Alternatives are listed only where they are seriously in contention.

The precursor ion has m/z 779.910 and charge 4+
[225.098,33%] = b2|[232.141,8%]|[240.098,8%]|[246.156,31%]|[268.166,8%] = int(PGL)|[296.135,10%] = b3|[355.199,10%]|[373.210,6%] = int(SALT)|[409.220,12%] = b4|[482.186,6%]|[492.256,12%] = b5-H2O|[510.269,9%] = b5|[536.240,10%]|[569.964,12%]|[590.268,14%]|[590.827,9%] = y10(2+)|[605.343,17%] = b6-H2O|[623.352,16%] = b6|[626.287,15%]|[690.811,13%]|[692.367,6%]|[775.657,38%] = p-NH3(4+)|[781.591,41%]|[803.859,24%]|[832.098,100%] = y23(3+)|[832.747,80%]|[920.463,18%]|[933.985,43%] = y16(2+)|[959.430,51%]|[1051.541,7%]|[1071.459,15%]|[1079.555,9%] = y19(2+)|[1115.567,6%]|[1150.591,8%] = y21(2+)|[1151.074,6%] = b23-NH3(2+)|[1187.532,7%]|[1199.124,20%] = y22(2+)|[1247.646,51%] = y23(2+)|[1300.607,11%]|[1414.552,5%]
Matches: {"HSALTIPPAAGPHPFASFHPGLNPLERER": "90%"}
Modified residues: none
Molecular formula: C142H214N42O38
Calculated mass: 3115.6104 Da
Matched intensity: 51%
Cleavages seen: 10 of 28
Source protein: Arginine-glutamic acid dipeptide repeats protein (Rere, Q80TZ9)
Location: 1342-1370
Protein's organism: Mus musculus
Precursor neutral mass: 3115.611 Da
Order not fixed by the main ion series: H1-S2, G11-H13, P14-H19, P20-R29

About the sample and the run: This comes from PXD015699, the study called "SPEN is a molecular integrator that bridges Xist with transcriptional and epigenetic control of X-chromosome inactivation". The sample is from Mus musculus. Experimental condition: material: nuclear extract; extract: GFP-trap immunoprecipitate. Protein digestion was performed with trypsin. Acquisition details: instrument Q Exactive HF-X, fragmentation HCD.